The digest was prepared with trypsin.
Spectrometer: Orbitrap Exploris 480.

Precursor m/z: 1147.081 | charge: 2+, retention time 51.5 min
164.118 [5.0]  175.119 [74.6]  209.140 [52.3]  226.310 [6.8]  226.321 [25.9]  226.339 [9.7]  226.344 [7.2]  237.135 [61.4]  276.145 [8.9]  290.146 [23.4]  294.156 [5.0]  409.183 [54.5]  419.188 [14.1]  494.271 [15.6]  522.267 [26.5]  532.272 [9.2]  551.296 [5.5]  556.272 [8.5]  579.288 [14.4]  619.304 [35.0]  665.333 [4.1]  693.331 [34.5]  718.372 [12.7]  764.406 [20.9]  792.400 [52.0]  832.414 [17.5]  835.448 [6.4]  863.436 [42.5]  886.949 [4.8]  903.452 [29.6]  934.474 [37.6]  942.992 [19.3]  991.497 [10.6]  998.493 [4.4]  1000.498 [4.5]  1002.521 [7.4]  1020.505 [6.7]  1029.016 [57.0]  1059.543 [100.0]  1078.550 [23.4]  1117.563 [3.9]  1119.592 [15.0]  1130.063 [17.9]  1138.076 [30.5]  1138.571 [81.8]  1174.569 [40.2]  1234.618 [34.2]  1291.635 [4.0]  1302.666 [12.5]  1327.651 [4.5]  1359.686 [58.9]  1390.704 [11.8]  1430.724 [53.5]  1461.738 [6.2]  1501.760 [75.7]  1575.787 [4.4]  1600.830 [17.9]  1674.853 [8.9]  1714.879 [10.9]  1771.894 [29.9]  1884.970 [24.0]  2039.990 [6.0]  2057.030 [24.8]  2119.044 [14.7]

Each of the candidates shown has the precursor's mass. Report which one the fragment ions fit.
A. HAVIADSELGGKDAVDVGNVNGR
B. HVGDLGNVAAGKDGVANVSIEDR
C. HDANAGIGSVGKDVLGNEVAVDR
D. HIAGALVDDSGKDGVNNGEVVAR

Option B: HVGDLGNVAAGKDGVANVSIEDR.

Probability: 99%
Annotation: y1 175.119, a2 209.140, b2 237.135, b3-H2O 276.145, y2 290.146, b3 294.156, b4 409.183, y3 419.188, a5 494.271, b5 522.267, y4 532.272, b12-H2O²⁺ 551.296, b6 579.288, y5 619.304, a7 665.333, b7 693.331, y6 718.372, a8 764.406, b8 792.400, y7 832.414, a9 835.448, b9 863.436, y8 903.452, b10 934.474, y19²⁺ 942.992, b11 991.497, y20²⁺ 1000.498, y9 1002.521, y21-NH3²⁺ 1020.505, y21²⁺ 1029.016, y10 1059.543, y22²⁺ 1078.550, b12 1119.592, p-H2O²⁺ 1138.076, p-NH3²⁺ 1138.571, y11 1174.569, b13 1234.618, b14 1291.635, y12 1302.666, y13 1359.686, b15 1390.704, y14 1430.724, b16 1461.738, y15 1501.760, b17 1575.787, y16 1600.830, b18 1674.853, y17 1714.879, y18 1771.894, y19 1884.970, y21-NH3 2039.990, y21 2057.030, b22 2119.044